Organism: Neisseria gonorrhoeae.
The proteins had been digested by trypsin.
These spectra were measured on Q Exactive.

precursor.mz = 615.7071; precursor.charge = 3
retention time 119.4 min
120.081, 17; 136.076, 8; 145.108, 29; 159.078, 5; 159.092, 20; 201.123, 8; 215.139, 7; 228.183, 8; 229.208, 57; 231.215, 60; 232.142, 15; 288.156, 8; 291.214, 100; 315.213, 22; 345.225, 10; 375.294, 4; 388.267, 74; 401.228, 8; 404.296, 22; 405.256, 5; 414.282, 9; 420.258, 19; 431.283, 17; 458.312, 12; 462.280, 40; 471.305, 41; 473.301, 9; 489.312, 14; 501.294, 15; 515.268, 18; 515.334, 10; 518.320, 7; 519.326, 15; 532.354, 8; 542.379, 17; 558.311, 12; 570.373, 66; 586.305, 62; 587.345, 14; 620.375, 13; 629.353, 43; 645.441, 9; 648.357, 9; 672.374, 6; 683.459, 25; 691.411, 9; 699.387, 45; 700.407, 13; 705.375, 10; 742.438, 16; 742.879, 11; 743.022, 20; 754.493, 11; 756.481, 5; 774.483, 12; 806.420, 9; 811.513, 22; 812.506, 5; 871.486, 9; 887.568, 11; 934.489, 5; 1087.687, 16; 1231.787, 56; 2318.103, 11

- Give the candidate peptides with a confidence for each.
  (itraq4)-VGLGVIAGIGFDITPK(itraq4) (99%)

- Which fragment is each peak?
  120.081 -> immonium F, 145.108 -> cleaved tag, 291.214 -> y1, 388.267 -> y2, 414.282 -> b3, 471.305 -> b4, 489.312 -> y3, 542.379 -> a5, 570.373 -> b5, 683.459 -> b6, 754.493 -> b7, 811.513 -> b8
Likely interfering peptide: (itraq4)-GAQGGAILTGADATVEK(itraq4) (3+, m/z 616.35): 401.228 -> b3, 420.258 -> y2, 515.268 -> b5, 519.326 -> y3, 586.305 -> b6, 620.375 -> y4, 691.411 -> y5, 699.387 -> b7, 934.489 -> y8